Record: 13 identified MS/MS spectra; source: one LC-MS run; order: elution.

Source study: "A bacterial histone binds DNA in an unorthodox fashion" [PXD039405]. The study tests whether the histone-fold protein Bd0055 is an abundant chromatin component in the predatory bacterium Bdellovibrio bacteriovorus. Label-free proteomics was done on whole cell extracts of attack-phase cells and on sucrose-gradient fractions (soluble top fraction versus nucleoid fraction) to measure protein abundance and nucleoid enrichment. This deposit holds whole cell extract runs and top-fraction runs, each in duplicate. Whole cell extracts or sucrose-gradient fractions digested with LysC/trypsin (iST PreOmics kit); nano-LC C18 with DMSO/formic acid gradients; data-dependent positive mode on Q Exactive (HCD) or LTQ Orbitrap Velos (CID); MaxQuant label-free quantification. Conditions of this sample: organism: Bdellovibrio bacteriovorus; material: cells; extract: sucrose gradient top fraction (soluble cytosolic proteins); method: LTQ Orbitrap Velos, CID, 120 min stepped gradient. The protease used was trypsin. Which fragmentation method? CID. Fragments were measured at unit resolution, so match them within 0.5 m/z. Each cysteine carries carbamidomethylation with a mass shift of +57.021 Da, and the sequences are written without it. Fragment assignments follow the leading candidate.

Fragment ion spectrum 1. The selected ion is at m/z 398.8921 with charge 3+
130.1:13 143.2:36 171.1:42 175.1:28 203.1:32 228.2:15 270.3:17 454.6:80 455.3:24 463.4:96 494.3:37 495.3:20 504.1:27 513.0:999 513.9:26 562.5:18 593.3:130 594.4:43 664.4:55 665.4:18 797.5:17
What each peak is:
143.2 a2
171.1 b2
270.3 b3
454.6 y9-H2O++ or y9-NH3++
463.4 y9++
504.1 y10-H2O++
513.0 y10++
797.5 y8
Top hit: AVVQAANGHTVK
Confidence: 0.90

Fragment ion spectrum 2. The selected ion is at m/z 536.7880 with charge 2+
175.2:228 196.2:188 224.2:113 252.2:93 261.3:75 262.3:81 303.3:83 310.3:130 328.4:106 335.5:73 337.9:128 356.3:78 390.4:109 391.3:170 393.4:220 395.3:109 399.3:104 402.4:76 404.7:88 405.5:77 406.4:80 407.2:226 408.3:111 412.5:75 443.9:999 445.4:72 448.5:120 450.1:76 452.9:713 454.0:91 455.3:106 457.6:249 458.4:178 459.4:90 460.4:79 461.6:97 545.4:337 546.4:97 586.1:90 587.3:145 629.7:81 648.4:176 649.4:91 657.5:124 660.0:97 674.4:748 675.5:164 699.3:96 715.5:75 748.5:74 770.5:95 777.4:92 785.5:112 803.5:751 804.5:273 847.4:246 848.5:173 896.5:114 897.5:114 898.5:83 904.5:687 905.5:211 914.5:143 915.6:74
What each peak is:
175.2 y1
252.2 b3-H2O
303.3 y2
337.9 y5++
399.3 b4 or y3-NH3
402.4 y6++
443.9 y7-H2O++
452.9 y7++
545.4 y4
546.4 y4 M+1
674.4 y5
675.5 y5 M+1
770.5 b7
785.5 y6-H2O
803.5 y6
804.5 y6 M+1
904.5 y7
905.5 y7 M+1
Top hit: APTEEEIKR
Confidence: 0.99

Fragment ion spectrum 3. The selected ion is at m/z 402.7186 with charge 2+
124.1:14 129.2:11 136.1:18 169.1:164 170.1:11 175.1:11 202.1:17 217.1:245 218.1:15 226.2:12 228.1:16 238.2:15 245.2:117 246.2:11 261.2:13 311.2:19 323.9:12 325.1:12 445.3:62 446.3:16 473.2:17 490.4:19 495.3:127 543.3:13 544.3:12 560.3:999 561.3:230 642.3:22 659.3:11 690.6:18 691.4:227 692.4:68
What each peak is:
217.1 a2
245.2 b2
560.3 y5
561.3 y5 M+1
691.4 y6
692.4 y6 M+1
Top hit: IMDLANK
Confidence: 0.99

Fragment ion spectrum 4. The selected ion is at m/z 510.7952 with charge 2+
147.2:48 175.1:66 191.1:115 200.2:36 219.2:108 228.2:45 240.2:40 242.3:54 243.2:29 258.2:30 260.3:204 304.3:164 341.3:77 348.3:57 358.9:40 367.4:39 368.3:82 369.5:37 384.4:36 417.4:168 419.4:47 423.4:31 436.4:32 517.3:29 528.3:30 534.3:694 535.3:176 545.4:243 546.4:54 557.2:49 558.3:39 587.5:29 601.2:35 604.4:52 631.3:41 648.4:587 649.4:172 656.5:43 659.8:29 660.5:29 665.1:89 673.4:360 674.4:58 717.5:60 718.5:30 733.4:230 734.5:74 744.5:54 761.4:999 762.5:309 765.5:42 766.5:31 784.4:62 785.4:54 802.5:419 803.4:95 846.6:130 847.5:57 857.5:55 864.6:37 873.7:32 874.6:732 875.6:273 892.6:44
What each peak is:
147.2 y1
228.2 a2
242.3 y2-H2O
260.3 y2
419.4 b3
517.3 b4-NH3
534.3 b4
535.3 b4 M+1
631.3 b5-NH3
648.4 b5
649.4 b5 M+1
733.4 a6
761.4 b6
762.5 b6 M+1
765.5 y6
846.6 y7-H2O or a7
857.5 b7-NH3
864.6 y7
874.6 b7
875.6 b7 M+1
Top hit: RVYDNILK
Confidence: 0.99

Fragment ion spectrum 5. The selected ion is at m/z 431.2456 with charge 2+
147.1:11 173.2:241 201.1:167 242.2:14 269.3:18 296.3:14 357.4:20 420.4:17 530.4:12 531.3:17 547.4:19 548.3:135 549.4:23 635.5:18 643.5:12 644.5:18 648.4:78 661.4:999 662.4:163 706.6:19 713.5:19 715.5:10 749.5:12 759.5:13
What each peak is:
147.1 y1
173.2 a2
201.1 b2
548.3 y4
549.4 y4 M+1
661.4 y5
662.4 y5 M+1
715.5 b6
Top hit: SILQSWK
Confidence: 0.95

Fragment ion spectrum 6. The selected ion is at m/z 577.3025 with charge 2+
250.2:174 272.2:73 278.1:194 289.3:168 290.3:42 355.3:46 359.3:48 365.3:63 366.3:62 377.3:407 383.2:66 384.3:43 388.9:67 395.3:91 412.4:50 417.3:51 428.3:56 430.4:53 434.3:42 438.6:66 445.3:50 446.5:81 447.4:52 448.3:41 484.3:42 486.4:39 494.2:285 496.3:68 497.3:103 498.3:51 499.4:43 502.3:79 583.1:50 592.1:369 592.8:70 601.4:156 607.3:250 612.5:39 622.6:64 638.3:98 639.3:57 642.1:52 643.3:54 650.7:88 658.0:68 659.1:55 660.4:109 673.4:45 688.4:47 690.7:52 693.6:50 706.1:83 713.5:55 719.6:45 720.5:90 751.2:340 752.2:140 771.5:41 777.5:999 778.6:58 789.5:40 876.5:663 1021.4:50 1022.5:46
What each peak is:
250.2 a2
278.1 b2
359.3 b3-H2O
365.3 y3
377.3 b3
417.3 b4-NH3
434.3 b4
494.2 y4
607.3 y5
643.3 b6-NH3
660.4 b6
720.5 y6
777.5 y7
778.6 y7 M+1
789.5 b7
876.5 y8
Top hit: NYVGLIEAM(+15.99)K
Confidence: 0.99

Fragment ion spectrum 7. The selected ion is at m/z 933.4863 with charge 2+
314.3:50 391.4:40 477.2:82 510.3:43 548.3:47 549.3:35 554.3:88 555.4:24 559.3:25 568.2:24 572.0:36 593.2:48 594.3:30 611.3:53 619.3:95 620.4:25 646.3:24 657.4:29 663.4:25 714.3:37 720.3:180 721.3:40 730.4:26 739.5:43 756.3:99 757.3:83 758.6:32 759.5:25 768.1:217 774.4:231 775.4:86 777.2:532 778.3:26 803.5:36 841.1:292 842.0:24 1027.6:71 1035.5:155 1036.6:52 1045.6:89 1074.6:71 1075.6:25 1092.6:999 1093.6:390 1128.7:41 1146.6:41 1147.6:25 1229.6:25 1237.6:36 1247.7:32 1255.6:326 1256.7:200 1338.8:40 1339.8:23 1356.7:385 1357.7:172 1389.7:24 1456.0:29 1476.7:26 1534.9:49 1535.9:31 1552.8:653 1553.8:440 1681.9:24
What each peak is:
314.3 b3
477.2 y5
510.3 b5
548.3 y6
593.2 b6-H2O
611.3 b6
619.3 y7
620.4 y7 M+1
720.3 y8
721.3 y8 M+1
756.3 b7-H2O
768.1 y16-H2O++
774.4 b7
775.4 b7 M+1
777.2 y16++
841.1 y17++
1027.6 b10-H2O
1035.5 y11
1036.6 y11 M+1
1045.6 b10
1074.6 y12-H2O
1092.6 y12
1093.6 y12 M+1
1146.6 b11
1147.6 b11 M+1
1229.6 b12-H2O
1237.6 y13-H2O
1247.7 b12
1255.6 y13
1256.7 y13 M+1
1338.8 y14-H2O
1339.8 y14-H2O M+1
1356.7 y14
1357.7 y14 M+1
1389.7 b14
1476.7 b15
1534.9 y16-H2O
1535.9 y16-H2O M+1
1552.8 y16
1553.8 y16 M+1
Top hit: GQQPVTYGTLTTAASTAAK
Confidence: 0.99

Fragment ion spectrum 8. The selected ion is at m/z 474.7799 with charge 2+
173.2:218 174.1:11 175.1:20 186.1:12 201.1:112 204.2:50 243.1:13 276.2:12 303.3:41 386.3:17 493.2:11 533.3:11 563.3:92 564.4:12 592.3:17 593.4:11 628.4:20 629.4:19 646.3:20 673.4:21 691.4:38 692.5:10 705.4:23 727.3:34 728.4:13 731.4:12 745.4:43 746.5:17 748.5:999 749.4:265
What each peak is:
173.2 a2
201.1 b2
204.2 y2
303.3 y3
533.3 b5
563.3 y5
564.4 y5 M+1
628.4 b6-H2O
646.3 b6
673.4 y6-H2O
691.4 y6
692.5 y6 M+1
727.3 b7-H2O
745.4 b7
746.5 b7 M+1
748.5 y7
749.4 y7 M+1
Top hit: SIGQFLVGK
Confidence: 0.99

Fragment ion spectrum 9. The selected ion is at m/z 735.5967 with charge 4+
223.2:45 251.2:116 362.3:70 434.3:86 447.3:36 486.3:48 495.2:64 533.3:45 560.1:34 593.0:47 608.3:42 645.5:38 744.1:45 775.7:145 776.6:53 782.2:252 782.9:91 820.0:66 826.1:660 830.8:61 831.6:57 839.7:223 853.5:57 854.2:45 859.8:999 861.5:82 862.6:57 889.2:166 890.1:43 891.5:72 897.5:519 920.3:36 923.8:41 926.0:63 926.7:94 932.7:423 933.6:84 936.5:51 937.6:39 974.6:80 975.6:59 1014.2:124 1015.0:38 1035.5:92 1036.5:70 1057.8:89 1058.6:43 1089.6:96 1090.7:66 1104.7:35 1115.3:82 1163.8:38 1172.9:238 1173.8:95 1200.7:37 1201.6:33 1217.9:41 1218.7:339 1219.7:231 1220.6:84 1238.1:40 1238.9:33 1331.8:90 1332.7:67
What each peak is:
223.2 a2
251.2 b2
447.3 b4-H2O
486.3 y4
775.7 y13++
782.2 y20+++
839.7 y14++
859.8 y22+++
889.2 y15++ or b23+++
897.5 y23+++
932.7 y16++
1014.2 y17++
1035.5 y9-NH3
1036.5 y9-NH3 M+1
1057.8 y18++
1115.3 y19++
1172.9 y20++
1218.7 b21-H2O++
1238.1 y21++
Top hit: YSITMDDSYSVQNFHVQSLTHPNQK
Confidence: 0.99

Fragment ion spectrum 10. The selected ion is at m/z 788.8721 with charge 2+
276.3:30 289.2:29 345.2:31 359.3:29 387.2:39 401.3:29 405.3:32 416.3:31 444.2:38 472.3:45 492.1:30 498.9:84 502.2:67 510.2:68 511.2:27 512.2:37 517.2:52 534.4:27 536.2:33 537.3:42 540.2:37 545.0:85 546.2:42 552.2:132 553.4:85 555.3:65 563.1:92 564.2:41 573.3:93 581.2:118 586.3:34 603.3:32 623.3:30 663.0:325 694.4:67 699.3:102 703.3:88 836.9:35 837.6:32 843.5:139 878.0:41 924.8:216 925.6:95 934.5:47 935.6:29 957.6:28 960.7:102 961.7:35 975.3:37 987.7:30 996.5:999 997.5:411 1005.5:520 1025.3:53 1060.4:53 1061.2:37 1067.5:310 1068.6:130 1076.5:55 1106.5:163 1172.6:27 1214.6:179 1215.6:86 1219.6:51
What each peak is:
276.3 y2
345.2 b3-H2O
387.2 y3-H2O
492.1 b4-H2O
498.9 y8++
510.2 b4
511.2 b4 M+1
552.2 y4
563.1 b5-H2O
581.2 b5
663.0 y11-H2O++
699.3 y5
996.5 y8
997.5 y8 M+1
1025.3 b9
1067.5 y9
1068.6 y9 M+1
1172.6 b10
1214.6 y10
1215.6 y10 M+1
Top hit: FSQM(+15.99)APISFFEEK
Confidence: 0.99

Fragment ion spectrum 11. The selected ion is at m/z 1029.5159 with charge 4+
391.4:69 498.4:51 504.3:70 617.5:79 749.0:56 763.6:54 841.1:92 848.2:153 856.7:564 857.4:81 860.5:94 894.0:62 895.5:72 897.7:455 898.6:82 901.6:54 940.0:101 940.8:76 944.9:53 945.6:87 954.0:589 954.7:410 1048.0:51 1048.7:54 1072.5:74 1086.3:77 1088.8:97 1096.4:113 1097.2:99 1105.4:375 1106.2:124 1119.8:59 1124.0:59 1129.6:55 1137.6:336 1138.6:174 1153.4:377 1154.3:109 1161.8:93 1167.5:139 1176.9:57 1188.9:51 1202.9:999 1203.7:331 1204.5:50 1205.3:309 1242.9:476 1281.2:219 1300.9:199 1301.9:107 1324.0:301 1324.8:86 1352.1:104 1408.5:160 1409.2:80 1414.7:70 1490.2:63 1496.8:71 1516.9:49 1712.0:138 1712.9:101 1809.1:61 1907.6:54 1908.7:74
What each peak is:
391.4 y3
504.3 y4
617.5 y5
841.1 b14++
856.7 y14++
860.5 y7
897.7 b15++
901.6 b24+++
954.0 b16++
1086.3 b28+++
1088.8 b19++
1096.4 y19-H2O++
1105.4 y19++
1119.8 y9-H2O
1137.6 y9
1138.6 y9 M+1
1153.4 b20++
1161.8 y20++
1202.9 b21++ or b10
1300.9 y10 or b23++
1324.0 b34+++
1408.5 b25++
1414.7 y11
1490.2 b26++
1712.0 y14
1712.9 y14 M+1
Top hit: FKEDVFHLEGSDLYLIPTAEVPVTNYYNNEILDEK
Confidence: 0.99

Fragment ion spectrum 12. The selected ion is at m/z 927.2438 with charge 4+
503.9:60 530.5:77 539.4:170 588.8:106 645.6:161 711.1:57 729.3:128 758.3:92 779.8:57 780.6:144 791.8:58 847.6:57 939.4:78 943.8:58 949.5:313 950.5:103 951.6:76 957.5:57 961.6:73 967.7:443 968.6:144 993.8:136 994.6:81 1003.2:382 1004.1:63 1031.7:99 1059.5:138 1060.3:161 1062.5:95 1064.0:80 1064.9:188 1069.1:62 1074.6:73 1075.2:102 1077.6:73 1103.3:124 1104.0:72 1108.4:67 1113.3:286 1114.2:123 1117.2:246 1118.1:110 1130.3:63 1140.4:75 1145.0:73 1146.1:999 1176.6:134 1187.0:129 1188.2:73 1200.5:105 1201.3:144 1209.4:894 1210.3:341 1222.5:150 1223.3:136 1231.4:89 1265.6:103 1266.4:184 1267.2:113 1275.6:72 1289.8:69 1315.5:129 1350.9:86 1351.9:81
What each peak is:
503.9 b9++
539.4 b10++
588.8 b11++ or y10++
645.6 b12++
729.3 y6
780.6 b7
949.5 y8
950.5 y8 M+1
1062.5 y9
1077.6 b10
1104.0 y19++
1130.3 b20++
1176.6 y10 or b11
1187.0 b21++
1209.4 y21++
1222.5 b22++
1265.6 y22++ or b23++
1289.8 b12
1315.5 y23++
1350.9 y24++
Top hit: AHWTVNAILAVIPLQLMSYHLASNLGYDVDQPR
Confidence: 0.90

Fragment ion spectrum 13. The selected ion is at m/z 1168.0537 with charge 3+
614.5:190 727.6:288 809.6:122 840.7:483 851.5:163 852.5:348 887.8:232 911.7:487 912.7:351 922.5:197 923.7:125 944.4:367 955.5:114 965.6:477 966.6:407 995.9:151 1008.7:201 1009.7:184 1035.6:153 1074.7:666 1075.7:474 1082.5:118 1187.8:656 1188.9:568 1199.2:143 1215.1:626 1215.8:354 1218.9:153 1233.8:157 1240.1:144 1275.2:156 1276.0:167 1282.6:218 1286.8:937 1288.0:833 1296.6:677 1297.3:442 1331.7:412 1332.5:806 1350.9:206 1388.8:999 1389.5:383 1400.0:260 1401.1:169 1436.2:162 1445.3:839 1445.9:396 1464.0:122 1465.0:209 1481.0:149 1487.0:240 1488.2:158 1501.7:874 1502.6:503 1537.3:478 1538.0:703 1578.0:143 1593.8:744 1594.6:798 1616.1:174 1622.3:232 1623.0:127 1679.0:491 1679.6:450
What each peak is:
614.5 y6
727.6 y7
840.7 y8
852.5 b9
887.8 b18++
911.7 y9
912.7 y9 M+1
944.4 b19++
965.6 b10
1008.7 b20++
1074.7 y10
1075.7 y10 M+1
1187.8 y11
1188.9 y11 M+1
1215.1 b24++
1286.8 y12
1288.0 y12 M+1
1296.6 b25++
1331.7 b26++
1388.8 b27++
1400.0 y13
1401.1 y13 M+1
1436.2 b28-H2O++
1445.3 b28++
1487.0 y14
1501.7 b29++
1537.3 b30++
1593.8 b31++
1616.1 y15
1622.3 b32++
1679.0 b33++
Top hit: NPAASGKLLIPMILGLALIESLVIYALIIALGLK
Confidence: 0.99